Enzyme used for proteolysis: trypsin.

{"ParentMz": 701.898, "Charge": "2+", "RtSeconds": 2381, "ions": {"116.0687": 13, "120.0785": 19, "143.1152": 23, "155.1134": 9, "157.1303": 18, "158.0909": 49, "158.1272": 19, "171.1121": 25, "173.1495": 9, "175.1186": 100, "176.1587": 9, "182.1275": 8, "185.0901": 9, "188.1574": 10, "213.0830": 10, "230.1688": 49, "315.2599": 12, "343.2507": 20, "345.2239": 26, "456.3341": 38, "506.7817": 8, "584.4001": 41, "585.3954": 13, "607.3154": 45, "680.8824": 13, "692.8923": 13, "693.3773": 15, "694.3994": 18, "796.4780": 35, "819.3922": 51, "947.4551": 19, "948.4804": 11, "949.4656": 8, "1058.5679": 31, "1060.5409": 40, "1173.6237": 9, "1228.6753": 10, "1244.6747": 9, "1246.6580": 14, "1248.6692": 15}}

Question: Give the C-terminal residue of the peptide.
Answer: It is arginine (R).

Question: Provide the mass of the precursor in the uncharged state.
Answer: It is 1401.781 Da, since (m/z − 1.00728) × 2 gives that value.

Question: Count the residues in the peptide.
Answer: The peptide is 10 residues long.

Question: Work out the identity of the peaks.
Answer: imm(F) (120.0785), y(1)-NH3 (158.0909), int(AV) (171.1121), y(1) (175.1186), tag ion (230.1688), a(1) (315.2599), b(1) (343.2507), y(3) (345.2239), b(2) (456.3341), b(3) (584.4001), y(5) (607.3154), p-H2O 2+ (692.8923), p-NH3 2+ (693.3773), b(5) (796.4780), y(7) (819.3922), y(8) (947.4551), b(7) (1058.5679), y(9) (1060.5409), b(9) (1228.6753)

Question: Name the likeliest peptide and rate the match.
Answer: (+229.16)-IIQPDFDAVR
Confidence in the match: very high

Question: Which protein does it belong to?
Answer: indole-3-glycerol-phosphate synthase (HaLaN_19787, A0A699ZUE3, Haematococcus lacustris), residues 23 to 32 (shared; other genes: 1).

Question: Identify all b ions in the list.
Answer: b1, b2, b3, b5, b7 and b9.

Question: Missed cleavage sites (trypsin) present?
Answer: No missed sites.

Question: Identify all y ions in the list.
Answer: y1, y3, y5, y7, y8 and y9.